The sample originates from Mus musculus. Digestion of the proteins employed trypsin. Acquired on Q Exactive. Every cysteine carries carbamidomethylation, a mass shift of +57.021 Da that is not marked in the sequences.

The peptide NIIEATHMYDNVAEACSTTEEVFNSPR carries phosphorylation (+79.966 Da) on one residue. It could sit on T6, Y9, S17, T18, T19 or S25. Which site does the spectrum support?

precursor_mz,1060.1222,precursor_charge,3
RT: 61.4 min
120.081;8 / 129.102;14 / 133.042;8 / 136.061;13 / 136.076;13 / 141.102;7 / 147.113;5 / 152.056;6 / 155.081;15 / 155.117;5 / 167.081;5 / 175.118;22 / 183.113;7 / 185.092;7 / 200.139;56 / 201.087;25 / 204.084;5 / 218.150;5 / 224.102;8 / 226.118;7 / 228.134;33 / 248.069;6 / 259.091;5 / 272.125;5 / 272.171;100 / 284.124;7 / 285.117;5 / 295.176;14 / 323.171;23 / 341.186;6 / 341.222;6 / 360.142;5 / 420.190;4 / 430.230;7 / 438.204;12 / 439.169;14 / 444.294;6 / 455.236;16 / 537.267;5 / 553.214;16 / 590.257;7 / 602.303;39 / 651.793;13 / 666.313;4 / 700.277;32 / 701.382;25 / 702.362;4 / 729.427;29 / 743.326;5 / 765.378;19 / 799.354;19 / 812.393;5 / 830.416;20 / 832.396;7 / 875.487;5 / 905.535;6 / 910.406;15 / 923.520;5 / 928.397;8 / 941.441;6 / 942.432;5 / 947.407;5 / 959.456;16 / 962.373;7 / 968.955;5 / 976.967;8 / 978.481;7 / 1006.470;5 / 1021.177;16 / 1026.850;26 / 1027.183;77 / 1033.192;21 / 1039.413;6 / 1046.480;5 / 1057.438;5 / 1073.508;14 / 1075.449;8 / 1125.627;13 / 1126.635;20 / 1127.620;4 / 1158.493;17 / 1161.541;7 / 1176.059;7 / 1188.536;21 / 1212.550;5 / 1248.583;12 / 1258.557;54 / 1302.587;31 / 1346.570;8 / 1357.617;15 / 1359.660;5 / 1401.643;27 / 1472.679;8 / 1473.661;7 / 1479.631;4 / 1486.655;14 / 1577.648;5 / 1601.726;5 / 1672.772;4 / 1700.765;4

It is S25, and not T19, that fits y4 at 553.214, y5 at 700.277 and y6 at 799.354. The site that agrees with y5 at 700.277, y6 at 799.354 and y9 at 1158.493 is S25 and not T18. A fit to y5 at 700.277, y6 at 799.354 and y9 at 1158.493 is obtained with S25 and not with S17. It is on S25, making the peptide NIIEATHMYDNVAEACSTTEEVFNS[Phospho]PR.

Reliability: 99%
Peak labels:
imm F 120.081
imm C(cam) 133.042
imm Y 136.076
y1 175.118
a2 200.139
int EA 201.087
b2 228.134
int CS 248.069
int EE 259.091
int AEA 272.125
y2 272.171
b3 341.222
int TEE 360.142
y3 439.169
y4-H3PO4 455.236
b9 2+ 537.267
y4 553.214
y5-H3PO4 602.303
b11 2+ 651.793
y5 700.277
y6-H3PO4 701.382
y6 799.354
y7-H3PO4 830.416
y7 928.397
y8-H3PO4 959.456
y8-H2O 1039.413
y8 1057.438
b9 1073.508
y9 1158.493
y10-H3PO4 1161.541
b10 1188.536
y11-H3PO4 1248.583
b11 1302.587
y11 1346.570
b12 1401.643
b13 1472.679
y13-H3PO4 1479.631
y13 1577.648
b14 1601.726
b15 1672.772